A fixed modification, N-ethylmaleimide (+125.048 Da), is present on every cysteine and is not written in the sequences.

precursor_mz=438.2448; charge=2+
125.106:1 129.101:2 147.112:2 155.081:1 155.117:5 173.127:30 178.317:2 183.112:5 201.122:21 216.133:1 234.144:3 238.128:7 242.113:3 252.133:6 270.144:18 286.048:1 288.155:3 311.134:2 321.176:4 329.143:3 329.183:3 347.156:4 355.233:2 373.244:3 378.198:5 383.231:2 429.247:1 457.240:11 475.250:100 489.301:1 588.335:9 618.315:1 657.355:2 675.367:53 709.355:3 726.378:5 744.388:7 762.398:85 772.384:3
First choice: ISSLPGSSK (near certain, 99%)
Modified residues: none; Chemical formula: C37H66N10O14; Theoretical neutral mass: 874.4760 Da; Precursor mass error: -1.1 ppm; Precursor neutral mass: 874.475 Da
What each peak is: 129.101 -> y1-H2O | 147.112 -> y1 | 155.081 -> PG internal | 173.127 -> a2 | 183.112 -> b2-H2O | 201.122 -> b2 | 216.133 -> y2-H2O | 234.144 -> y2 | 238.128 -> y5 2+ | 242.113 -> PGS internal | 270.144 -> b3-H2O | 288.155 -> b3 | 321.176 -> y3 | 329.143 -> PGSS internal | 329.183 -> y7-H2O 2+ | 378.198 -> y4 | 383.231 -> b4-H2O | 457.240 -> y5-H2O | 475.250 -> y5 | 588.335 -> y6 | 657.355 -> y7-H2O | 675.367 -> y7 | 744.388 -> y8-H2O | 762.398 -> y8

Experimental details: The study covers Yarrowia lipolytica and Rhodotorula toruloides. Sample conditions: strain: IFO0880; material: cells; method: label-free data-dependent acquisition, Orbitrap Fusion Lumos. The protein sample was treated with trypsin for digestion. Method used for fragmentation: HCD.